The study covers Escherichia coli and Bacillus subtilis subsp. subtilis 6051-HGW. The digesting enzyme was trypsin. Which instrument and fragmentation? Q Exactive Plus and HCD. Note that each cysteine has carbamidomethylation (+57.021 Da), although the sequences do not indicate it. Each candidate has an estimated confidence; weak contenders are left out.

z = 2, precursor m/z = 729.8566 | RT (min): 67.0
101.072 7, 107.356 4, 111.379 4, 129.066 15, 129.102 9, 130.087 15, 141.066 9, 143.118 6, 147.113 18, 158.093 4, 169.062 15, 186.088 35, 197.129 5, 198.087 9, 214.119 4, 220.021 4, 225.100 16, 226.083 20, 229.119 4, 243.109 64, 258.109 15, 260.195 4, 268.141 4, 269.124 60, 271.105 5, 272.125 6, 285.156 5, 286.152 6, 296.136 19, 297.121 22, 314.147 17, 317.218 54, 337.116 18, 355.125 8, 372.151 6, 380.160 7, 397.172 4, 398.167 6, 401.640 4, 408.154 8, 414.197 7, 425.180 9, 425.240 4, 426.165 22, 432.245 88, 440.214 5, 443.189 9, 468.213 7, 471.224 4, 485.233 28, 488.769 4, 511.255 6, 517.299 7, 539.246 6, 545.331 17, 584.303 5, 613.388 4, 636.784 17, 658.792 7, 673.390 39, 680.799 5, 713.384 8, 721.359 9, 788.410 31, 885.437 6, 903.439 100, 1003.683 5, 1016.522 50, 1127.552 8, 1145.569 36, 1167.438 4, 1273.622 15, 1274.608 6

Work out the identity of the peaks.
y1 = 147.113, y2 = 260.195, y3 = 317.218, y4 = 432.245, y5 = 545.331, y7 = 673.390, y8 = 788.410, y9 = 903.439, y10 = 1016.522, y11 = 1145.569, y13 = 1273.622, b2 = 186.088, b3 = 243.109, b4 = 314.147, b5 = 443.189, y1-H2O = 129.102, y1-NH3 = 130.087, y9-H2O = 885.437, y11-H2O = 1127.552, b2-NH3 = 169.062, b3-H2O = 225.100, b3-NH3 = 226.083, b4-H2O = 296.136, b4-NH3 = 297.121, b5-H2O = 425.180, b5-NH3 = 426.165, b6-NH3 = 539.246, a2 = 158.093, a4 = 286.152, int. GA-CO = 101.072, int. GA = 129.066, int. ID = 229.119, int. GAE = 258.109, int. NGAE = 372.151

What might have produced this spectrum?
* ANGAEIDDGAIN(deam)GIK - 0.98

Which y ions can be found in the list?
y1, y2, y3, y4, y5, y7, y8, y9, y10, y11 and y13.

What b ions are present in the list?
b2, b3, b4 and b5.